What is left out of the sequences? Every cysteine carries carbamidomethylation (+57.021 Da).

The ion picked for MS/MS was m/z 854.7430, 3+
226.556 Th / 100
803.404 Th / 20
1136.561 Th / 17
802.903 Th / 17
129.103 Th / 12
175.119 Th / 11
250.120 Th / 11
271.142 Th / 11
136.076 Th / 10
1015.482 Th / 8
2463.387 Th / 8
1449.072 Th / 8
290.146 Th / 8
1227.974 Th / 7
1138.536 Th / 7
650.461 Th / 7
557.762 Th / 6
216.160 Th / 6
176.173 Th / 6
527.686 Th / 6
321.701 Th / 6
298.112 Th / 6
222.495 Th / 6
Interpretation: GVNYVDFYPGADKPYLVTASDDR [90%]
PTMs: none
Elemental formula: C116H168N28O38
Calculated monoisotopic mass: 2561.2074 Da
Mass error: -0.1 ppm
Share of listed intensity explained: 37%
Backbone bonds with an ion: 6 of 22
Order not fixed by the main ion series: G1-N3, Y4-V5, D6-Y8, P9-K13, P14-D21
What each peak is: y(15)^2 13C = 803.40, y(10) = 1136.56, y(15)^2 = 802.90, a(2) = 129.10, y(1) = 175.12, b(3) = 271.14, imm. Y = 136.08, y(18)^2 = 1015.48, y(2) = 290.15

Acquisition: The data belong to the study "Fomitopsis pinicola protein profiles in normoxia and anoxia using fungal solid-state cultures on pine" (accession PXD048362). Source organism: Fomitopsis pinicola. Proteins were digested with trypsin. Mass spectrometer: Orbitrap Exploris 480.